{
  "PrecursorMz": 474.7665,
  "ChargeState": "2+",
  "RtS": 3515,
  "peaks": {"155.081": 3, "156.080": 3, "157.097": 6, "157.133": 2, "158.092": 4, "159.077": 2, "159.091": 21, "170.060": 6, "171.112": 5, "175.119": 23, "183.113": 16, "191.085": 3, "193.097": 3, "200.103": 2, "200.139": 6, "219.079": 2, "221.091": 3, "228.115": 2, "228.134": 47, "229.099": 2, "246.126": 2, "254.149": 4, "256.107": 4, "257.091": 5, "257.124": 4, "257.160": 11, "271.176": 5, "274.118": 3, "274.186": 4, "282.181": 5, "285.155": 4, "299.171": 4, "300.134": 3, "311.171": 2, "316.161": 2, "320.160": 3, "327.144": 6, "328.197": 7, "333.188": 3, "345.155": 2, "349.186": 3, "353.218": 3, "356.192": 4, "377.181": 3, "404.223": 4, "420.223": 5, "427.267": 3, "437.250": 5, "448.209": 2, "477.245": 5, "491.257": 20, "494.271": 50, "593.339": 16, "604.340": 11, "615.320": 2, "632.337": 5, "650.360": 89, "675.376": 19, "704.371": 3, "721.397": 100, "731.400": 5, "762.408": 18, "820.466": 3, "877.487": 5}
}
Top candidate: AGVAGVGYVR
Match confidence: very strong, 99%
Other possibilities: n/a
Calculated mass: 947.5189 Da | Mass error: -0.4 ppm | Explained intensity: 68% | Bond coverage: 9 of 9 | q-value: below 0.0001 | Measured neutral mass: 947.518 Da | Residues whose order the peaks leave open: none
Fragment assignments:
175.119	y1
274.186	y2
437.250	y3
494.271	y4
593.339	y5
650.360	y6
721.397	y7
820.466	y8
877.487	y9
228.134	b3
299.171	b4
356.192	b5
158.092	y1-NH3
257.160	y2-NH3
420.223	y3-NH3
477.245	y4-NH3
704.371	y7-NH3
200.139	a3
271.176	a4
328.197	a5
157.097	internal GV
171.112	internal VA
193.097	internal GY-CO
221.091	internal GY
285.155	internal GVAG
320.160	internal VGY
377.181	internal GVGY

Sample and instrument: Species in the dataset: Alteromonas macleodii and Ruegeria pomeroyi DSS-3. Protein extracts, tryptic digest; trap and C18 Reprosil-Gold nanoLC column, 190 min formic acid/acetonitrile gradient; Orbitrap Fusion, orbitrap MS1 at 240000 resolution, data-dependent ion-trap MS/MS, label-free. Digestion: trypsin. The mass spectrometer used for acquisition was Orbitrap Fusion.